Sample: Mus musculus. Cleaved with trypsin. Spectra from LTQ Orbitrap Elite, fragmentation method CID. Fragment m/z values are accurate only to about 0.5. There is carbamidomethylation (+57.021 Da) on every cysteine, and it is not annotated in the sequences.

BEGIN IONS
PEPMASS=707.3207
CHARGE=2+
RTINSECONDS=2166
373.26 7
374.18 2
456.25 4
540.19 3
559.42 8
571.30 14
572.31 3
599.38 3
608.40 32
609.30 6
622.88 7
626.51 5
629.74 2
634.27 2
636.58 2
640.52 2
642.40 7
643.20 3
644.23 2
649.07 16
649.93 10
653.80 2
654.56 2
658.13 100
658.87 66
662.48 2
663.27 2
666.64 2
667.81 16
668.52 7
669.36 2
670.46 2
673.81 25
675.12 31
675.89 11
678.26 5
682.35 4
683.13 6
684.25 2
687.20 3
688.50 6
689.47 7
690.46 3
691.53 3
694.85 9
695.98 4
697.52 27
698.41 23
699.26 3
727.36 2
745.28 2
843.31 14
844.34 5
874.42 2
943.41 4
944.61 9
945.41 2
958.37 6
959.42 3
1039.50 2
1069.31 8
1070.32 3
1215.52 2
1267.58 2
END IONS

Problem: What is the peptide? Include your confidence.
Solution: VVKEDGVM[Oxidation]S[Phospho]PEK
Chance of being right: 99%

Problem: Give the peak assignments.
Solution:
373.26  y3+
374.18  y3+ M+1
456.25  b4+
540.19  y4+
571.30  b5+
572.31  b5+ M+1
608.40  y10++
649.07  y11-H2O++
687.20  y5+
688.50  y6-H3PO4+
727.36  b7+
745.28  y7-H3PO4+
843.31  y7+
844.34  y7+ M+1
874.42  b8+
943.41  b9-H3PO4+
958.37  y8+
959.42  y8+ M+1
1069.31  y9-H2O+
1215.52  y10+
1267.58  b11+